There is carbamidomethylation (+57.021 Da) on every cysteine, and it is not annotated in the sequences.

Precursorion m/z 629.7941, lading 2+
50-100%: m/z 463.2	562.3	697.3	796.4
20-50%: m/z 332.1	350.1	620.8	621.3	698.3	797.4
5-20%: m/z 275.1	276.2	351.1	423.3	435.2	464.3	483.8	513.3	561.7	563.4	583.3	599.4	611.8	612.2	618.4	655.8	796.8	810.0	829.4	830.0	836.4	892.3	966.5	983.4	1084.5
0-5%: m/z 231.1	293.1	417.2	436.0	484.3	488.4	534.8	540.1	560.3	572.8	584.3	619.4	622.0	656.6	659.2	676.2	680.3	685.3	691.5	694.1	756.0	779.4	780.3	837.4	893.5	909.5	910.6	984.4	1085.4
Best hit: (+27.99)-YTGIVNCFTR (strong)
Explained intensity: 75%
Backbone bonds with an ion: 8 of 9
Neutral mass: 1257.574 Da
Order not fixed by the main ion series: Y1-T2
Fragment matches: 275.1 (b2-H2O), 276.2 (y2), 293.1 (b2), 332.1 (b3-H2O), 350.1 (b3), 351.1 (b3+i), 423.3 (y3), 435.2 (a4), 463.2 (b4), 464.3 (b4+i), 483.8 (y8(2+)), 562.3 (b5), 563.4 (b5+i), 583.3 (y4), 584.3 (y4+i), 620.8 (precursor-H2O(2+)), 680.3 (y5-NH3), 697.3 (y5), 698.3 (y5+i), 779.4 (y6-NH3), 796.4 (y6), 836.4 (b7), 837.4 (b7+i), 909.5 (y7), 910.6 (y7+i), 966.5 (y8), 983.4 (b8), 984.4 (b8+i), 1084.5 (b9), 1085.4 (b9+i)

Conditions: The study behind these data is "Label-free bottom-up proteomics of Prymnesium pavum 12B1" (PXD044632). Taxon: Prymnesium parvum. Sample conditions: strain: 12B1; material: lyophilized cell pellet; extract: tryptic peptides (urea/SDS lysate). The protease used was trypsin. The fragmentation method was CID, and the measurements were made on Orbitrap Fusion. Fragment tolerance: 0.5 m/z.